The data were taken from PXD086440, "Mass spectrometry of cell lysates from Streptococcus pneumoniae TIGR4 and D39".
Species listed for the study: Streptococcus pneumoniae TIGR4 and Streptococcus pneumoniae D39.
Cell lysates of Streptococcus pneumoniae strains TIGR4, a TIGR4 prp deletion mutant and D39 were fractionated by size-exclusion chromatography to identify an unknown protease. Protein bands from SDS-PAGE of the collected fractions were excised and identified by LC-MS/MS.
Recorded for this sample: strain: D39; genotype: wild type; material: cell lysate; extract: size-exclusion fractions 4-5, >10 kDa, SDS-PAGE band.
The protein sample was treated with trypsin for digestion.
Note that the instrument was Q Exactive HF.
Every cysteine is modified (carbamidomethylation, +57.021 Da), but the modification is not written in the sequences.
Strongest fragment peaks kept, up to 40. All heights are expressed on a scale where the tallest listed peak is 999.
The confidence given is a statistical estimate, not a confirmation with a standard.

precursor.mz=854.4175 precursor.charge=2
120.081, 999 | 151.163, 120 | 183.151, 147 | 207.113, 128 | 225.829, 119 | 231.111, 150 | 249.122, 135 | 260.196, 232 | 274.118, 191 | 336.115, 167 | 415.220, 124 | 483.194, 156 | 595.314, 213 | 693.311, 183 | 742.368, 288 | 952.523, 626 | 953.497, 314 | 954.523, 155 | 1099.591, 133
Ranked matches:
#1 GSFTESFPLFGYDLK, 0.90
Modifications: none; Elemental formula: C82H114N16O24; Theoretical neutral mass: 1706.8192 Da; Mass error: +0.7 ppm; Intensity explained: 56%; Cleavages seen: 4 of 14; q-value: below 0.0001; Protein: Luciferase-like domain-containing protein (SPD_0249, A0A0H2ZLN3); Protein's organism: Streptococcus pneumoniae
Ion assignments: 260.196 is y2, 595.314 is y5, 952.523 is y8, 1099.591 is y9, 274.118 is b3-H2O, 483.194 is int FGYD, 120.081 is immonium F